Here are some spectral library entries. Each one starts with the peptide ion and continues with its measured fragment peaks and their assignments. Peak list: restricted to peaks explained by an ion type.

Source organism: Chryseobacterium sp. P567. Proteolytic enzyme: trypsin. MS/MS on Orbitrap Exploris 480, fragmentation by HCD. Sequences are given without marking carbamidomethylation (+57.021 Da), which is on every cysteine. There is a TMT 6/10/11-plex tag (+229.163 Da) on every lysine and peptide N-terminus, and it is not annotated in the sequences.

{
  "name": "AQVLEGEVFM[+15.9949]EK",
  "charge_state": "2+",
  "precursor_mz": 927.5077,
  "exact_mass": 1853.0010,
  "masses": [230.1700,273.2121,301.2071,376.2756,401.2710,429.2657,487.3063,500.3391,505.3187,528.3339,588.3555,641.4178,652.3541,735.4233,742.4652,770.4600,799.4183,827.4800,834.4904,895.5074,919.0015,956.5230,957.5264,1020.5551,1027.6005,1055.5919,1056.5948,1084.5498,1149.5980,1174.6660,1202.6582,1262.6815,1361.7500],
  "heights": [100.0,24.9,47.5,47.2,13.2,75.4,6.3,28.3,19.7,63.5,23.6,42.6,6.1,25.0,7.6,43.3,8.1,16.5,14.0,52.9,13.9,31.0,35.4,24.3,6.9,25.0,31.2,6.3,16.2,12.3,10.9,15.0,8.1],
  "ann": ["tag ion","a1","b1","y1","a2","b2","y2-H2O","a3","y2","b3","y3-CH4SO","b4","y3","y4-CH4SO","a5","b5","y4","b6","y5-CH4SO","parent-CH4SO 2+","parent-NH3 2+","b7","b7 M+1","y7-CH4SO","a8","b8","b8 M+1","y7","y8-CH4SO","a9","b9","y9-CH4SO","y10-CH4SO"]
}
Reliability: almost certain, 99%

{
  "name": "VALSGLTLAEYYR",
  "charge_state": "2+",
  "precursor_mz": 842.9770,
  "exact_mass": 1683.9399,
  "masses": [136.0756,158.0923,175.1188,201.0868,230.1701,299.1383,301.2436,314.1711,321.1555,327.1330,329.2385,338.1817,372.2807,400.2756,484.2188,485.3646,501.2454,513.3596,600.3914,630.2891,657.4133,701.3253,742.5026,770.4969,814.4058,833.9709,853.5327,871.5432,915.4552,966.6176,984.6283,1028.5397,1055.6646,1085.5607,1172.5936,1184.7069,1285.6781,1338.7037,1347.7677,1356.7152],
  "heights": [27.3,8.4,43.2,4.5,100.0,8.1,54.5,3.5,17.6,3.4,69.4,5.0,8.4,60.5,9.3,8.0,32.9,36.0,18.1,4.9,19.8,7.5,7.3,24.0,7.1,15.3,15.1,32.4,12.0,8.1,13.6,5.4,18.4,27.5,54.5,32.2,39.9,3.5,7.2,89.4],
  "ann": ["imm. Y","y1-NH3","y1","internal-AE","tag ion","internal-YY-CO","a1","internal-LAE","y2-NH3","internal-YY","b1","y2","a2","b2","y3-NH3","a3","y3","b3","b4","y4","b5","y5","a6","b6","y6","parent-H2O 2+","b7-H2O","b7","y7","b8-H2O","b8","y8","b9","y9","y10","b10","y11","y12-H2O","b11","y12"]
}
Reliability: almost certain, 99%

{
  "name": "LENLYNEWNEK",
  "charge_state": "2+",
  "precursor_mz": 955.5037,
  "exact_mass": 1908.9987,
  "masses": [136.0756,159.0916,230.1700,244.0925,315.2591,343.2541,376.2755,444.3018,472.2965,487.3068,505.3181,558.3458,586.3395,602.3336,619.3607,671.4283,699.4235,805.4393,834.4902,862.4850,934.4825,947.0003,976.5287,977.5297,1048.5238,1049.5261,1077.5752,1105.5718,1106.5742,1211.5868,1212.5898,1291.6512,1324.6761,1405.6874,1438.7163,1534.7384,1567.7626],
  "heights": [5.3,5.2,100.0,3.7,19.1,27.1,34.4,8.3,31.4,3.4,15.8,5.2,35.2,2.9,20.4,18.1,26.6,17.9,4.9,15.5,8.2,18.1,9.8,11.9,14.3,15.0,4.8,15.6,20.2,12.0,17.8,4.1,3.4,4.2,4.1,2.8,3.5],
  "ann": ["imm. Y","imm. W","tag ion","internal-EN","a1","b1","y1","a2","b2","y2-H2O","y2","a3","b3","y3-NH3","y3","a4","b4","y4","a5","b5","y5","parent-NH3 2+","b6","b6 M+1","y6","y6 M+1","a7","b7","b7 M+1","y7","y7 M+1","b8","y8","b9","y9","b10","y10"]
}
Reliability: almost certain, 99%